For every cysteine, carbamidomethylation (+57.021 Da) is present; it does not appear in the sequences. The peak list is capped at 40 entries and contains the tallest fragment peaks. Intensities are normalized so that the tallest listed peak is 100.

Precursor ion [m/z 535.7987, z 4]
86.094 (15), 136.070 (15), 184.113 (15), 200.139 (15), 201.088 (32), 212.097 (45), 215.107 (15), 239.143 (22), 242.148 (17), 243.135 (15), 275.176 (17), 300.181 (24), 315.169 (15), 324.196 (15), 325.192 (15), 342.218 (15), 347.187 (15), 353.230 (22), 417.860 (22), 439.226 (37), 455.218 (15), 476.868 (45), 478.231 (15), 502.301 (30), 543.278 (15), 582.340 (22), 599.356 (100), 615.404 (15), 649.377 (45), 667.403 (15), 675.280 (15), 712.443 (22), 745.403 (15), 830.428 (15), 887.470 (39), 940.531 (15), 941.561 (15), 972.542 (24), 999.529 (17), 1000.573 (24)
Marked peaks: y2 275.176 | y4 502.301 | y5 599.356 | y5(2+) 300.181 | y6 712.443 | y8 940.531 | b2 243.135 | b3 342.218 | b7 830.428 | b8 887.470 | b9 1000.573 | y5-NH3 582.340 | b3-H2O 324.196 | b4-H2O 439.226 | b6-H2O 649.377 | a9 972.542 | int. AE 201.088 | int. VD 215.107 | int. IQ 242.148 | int. IPN 325.192 | Imm-L/I 86.094
Matches:
1. EIVDPLYGIAEVEIPNIQK (secure, 99%)
Modifications: none | Monoisotopic mass: 2139.1463 Da | Error: +9.0 ppm | Intensity explained: 60% | Bonds covered: 10 of 18 | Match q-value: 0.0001 | Source protein: Rho GTPase-activating protein 17 (ARHGAP17, Q68EM7) | Location: 118-136 | Protein's organism: Homo sapiens | Neutral mass: 2139.166 Da | Residues whose order the peaks leave open: E1-I2, D4-Y7, A10-E11, V12-E13, N16-I17, Q18-K19

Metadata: Biological source: Homo sapiens. Enzyme used for proteolysis: trypsin. Acquisition instrument: TripleTOF 5600.